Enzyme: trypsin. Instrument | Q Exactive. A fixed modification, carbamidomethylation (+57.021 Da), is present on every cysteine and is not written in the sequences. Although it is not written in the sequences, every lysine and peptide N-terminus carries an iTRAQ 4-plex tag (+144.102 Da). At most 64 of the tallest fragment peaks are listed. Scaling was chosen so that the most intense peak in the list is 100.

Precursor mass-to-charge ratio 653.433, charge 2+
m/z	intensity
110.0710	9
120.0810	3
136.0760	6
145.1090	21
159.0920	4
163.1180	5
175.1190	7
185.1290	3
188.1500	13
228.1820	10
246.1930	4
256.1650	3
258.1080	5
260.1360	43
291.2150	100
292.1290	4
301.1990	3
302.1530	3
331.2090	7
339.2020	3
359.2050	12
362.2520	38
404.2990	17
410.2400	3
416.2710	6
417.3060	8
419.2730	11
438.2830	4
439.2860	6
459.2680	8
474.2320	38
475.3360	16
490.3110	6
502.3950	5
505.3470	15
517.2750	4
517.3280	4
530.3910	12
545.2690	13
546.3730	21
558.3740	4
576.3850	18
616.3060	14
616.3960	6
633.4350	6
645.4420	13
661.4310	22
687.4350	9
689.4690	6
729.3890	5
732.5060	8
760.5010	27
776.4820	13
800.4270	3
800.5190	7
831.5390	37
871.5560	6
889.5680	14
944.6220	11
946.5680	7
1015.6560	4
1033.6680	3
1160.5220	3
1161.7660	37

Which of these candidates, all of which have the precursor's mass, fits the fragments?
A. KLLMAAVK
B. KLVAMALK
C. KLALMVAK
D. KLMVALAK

Option D. Per candidate, the matched b and y ions number 6 for A, 10 for B, 8 for C and 15 for D.

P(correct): 99%
Peak annotations: {"145.1090": "whole tag", "185.1290": "internal-AL", "256.1650": "internal-ALA", "291.2150": "y1", "302.1530": "internal-MVA", "362.2520": "y2", "416.2710": "b5^2+", "417.3060": "b1", "475.3360": "y3", "502.3950": "a2", "530.3910": "b2", "546.3730": "y4", "633.4350": "a3", "645.4420": "y5", "661.4310": "b3", "732.5060": "a4", "760.5010": "b4", "776.4820": "y6", "831.5390": "b5", "889.5680": "y7", "944.6220": "b6", "1015.6560": "b7"}